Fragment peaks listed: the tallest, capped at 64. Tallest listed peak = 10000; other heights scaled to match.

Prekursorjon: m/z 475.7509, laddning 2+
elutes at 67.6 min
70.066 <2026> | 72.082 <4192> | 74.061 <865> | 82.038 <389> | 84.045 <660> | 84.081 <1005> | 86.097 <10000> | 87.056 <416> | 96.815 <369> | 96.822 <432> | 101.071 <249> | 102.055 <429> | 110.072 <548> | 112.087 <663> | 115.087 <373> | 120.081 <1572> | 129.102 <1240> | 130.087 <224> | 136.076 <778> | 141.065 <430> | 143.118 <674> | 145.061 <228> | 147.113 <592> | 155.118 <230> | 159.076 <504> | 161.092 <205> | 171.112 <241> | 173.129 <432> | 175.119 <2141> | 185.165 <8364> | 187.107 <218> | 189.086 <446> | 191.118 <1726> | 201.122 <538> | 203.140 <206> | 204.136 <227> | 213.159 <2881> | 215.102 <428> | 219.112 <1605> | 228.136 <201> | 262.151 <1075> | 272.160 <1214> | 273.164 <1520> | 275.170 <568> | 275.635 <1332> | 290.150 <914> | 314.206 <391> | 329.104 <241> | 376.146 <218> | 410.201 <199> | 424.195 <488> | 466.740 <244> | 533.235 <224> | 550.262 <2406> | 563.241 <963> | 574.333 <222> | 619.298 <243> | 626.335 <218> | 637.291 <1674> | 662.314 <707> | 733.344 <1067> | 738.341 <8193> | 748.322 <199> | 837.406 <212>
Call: LVTSPYDR (0.99)
PTMs: none; Precursor mass error: +0.4 ppm; Explained intensity: 67%; Cleavages seen: 6 of 7; Residues the ladder does not order: P5-Y6
Peak annotations:
70.066 imm P
72.082 imm V
74.061 imm T
86.097 imm L/I
112.087 imm R-17
136.076 imm Y
161.092 TS-28 internal
173.129 VT-28 internal
175.119 y(1)
185.165 a(2)
189.086 TS internal
201.122 VT internal
213.159 b(2)
275.635 y(4)^2
290.150 y(2)
314.206 b(3)
410.201 y(7)-18^2
466.740 prec-18^2
533.235 y(4)-17
550.262 y(4)
637.291 y(5)
738.341 y(6)
837.406 y(7)

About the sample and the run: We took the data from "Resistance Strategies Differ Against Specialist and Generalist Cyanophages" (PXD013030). Experimental condition: organism: Synechococcus; treatment: uninfected. Digestion enzyme: trypsin. Data were collected with HCD fragmentation on Q Exactive.